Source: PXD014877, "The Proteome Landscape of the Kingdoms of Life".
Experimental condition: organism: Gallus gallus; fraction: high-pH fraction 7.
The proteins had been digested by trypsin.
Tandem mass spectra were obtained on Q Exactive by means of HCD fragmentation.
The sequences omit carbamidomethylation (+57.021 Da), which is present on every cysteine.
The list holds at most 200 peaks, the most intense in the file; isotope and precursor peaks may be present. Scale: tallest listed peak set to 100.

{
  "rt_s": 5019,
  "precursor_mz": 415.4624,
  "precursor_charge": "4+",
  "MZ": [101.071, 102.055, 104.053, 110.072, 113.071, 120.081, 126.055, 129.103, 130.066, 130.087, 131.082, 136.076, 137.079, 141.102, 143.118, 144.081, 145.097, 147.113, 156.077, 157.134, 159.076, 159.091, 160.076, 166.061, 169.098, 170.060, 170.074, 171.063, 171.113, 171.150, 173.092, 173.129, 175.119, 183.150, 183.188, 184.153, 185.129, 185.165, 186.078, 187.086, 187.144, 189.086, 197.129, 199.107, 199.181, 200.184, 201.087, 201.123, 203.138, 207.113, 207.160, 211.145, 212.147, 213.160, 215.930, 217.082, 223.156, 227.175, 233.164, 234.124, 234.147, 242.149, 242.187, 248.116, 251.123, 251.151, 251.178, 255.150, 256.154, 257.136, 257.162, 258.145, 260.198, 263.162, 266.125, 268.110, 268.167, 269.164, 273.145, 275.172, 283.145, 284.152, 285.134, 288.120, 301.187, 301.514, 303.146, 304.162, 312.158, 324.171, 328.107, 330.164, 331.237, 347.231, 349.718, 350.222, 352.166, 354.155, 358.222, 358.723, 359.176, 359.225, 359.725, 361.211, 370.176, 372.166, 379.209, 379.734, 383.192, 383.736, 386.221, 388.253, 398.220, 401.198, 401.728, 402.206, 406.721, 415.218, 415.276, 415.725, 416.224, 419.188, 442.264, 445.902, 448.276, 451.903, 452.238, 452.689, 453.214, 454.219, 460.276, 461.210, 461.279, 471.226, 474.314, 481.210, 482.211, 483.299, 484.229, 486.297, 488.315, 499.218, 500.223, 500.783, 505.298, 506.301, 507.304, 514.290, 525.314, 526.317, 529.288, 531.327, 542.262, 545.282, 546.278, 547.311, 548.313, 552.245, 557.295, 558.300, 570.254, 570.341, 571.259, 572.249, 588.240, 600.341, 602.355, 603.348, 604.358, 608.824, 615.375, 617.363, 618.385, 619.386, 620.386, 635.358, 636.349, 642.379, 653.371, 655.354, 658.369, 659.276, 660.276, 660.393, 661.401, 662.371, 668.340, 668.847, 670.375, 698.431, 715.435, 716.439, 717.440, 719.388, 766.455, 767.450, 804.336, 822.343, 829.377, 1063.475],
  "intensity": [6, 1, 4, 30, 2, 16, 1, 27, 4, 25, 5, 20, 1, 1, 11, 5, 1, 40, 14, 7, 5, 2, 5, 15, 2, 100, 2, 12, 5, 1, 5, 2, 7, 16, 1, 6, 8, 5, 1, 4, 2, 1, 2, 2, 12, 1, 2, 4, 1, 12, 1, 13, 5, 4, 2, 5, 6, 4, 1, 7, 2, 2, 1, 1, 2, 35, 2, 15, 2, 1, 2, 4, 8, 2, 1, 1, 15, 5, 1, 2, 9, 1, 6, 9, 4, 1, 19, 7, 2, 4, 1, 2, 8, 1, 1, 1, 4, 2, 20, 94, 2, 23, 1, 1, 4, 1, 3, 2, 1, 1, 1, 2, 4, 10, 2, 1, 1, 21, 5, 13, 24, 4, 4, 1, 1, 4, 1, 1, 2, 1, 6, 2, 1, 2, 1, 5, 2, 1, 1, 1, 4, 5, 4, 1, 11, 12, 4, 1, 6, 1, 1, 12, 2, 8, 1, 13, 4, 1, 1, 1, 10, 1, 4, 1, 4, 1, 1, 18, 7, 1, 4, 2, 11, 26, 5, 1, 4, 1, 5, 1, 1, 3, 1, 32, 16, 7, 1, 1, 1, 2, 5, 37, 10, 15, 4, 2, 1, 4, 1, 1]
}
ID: ASFHTDAYLQHLQK, 99%
Formula: C75H111N21O22
Explained intensity: 17%
Backbone bonds with an ion: 10 of 13
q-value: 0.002
Observed mass: 1657.820 Da
Ions assigned: 101.071 immonium Q, 110.072 immonium H, 120.081 immonium F, 129.103 y1-H2O, 130.087 y1-NH3, 131.082 a2, 136.076 immonium Y, 137.079 immonium Y 13C, 147.113 y1, 159.076 b2, 257.162 y2-H2O, 258.145 y2-NH3, 263.162 y4^2, 275.172 y2, 383.736 y6^2, 388.253 y3, 451.903 y11^3, 452.238 y11^3 13C, 500.783 y8^2, 507.304 y4-H2O, 525.314 y4, 526.317 y4 13C, 608.824 y10^2, 636.349 y5-NH3, 653.371 y5, 659.276 b6, 660.276 b6 13C, 668.340 y11-H2O^2, 668.847 y11-NH3^2, 766.455 y6